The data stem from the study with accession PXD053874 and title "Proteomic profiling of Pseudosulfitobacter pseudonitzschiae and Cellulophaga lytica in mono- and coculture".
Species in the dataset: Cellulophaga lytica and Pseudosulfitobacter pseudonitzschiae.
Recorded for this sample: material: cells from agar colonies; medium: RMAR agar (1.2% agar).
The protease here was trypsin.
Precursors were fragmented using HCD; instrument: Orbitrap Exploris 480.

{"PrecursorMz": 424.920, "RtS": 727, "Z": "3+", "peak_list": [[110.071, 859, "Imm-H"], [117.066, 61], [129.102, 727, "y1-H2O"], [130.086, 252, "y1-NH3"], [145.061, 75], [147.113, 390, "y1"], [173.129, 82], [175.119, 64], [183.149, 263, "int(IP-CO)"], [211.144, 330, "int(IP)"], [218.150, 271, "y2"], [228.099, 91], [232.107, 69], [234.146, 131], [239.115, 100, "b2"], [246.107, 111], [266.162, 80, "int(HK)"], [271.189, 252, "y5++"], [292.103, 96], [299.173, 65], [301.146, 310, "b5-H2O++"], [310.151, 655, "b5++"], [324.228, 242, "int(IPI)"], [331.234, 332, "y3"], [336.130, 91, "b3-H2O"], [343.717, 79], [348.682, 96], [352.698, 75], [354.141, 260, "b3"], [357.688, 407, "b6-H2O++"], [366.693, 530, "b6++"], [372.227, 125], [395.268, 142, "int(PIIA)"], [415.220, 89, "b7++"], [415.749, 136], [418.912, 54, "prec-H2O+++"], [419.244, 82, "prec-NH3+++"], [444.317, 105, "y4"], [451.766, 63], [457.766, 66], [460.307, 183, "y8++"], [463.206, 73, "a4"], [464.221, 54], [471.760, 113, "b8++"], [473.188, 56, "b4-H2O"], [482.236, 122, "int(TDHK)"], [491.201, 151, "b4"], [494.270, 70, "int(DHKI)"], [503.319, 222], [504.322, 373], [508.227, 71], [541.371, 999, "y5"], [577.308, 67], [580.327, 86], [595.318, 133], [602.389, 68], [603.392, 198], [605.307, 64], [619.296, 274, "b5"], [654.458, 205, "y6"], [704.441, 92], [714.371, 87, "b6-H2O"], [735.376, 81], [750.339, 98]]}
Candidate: HTDHKIPIIAK
Est. probability: 99%
Molecular formula: C58H97N17O15 | Source protein: Pyruvate kinase (Celly_1256, F0RGQ5) | Protein positions: 212-222 | Protein's organism: Cellulophaga lytica | Residues whose order the peaks leave open: H1-T2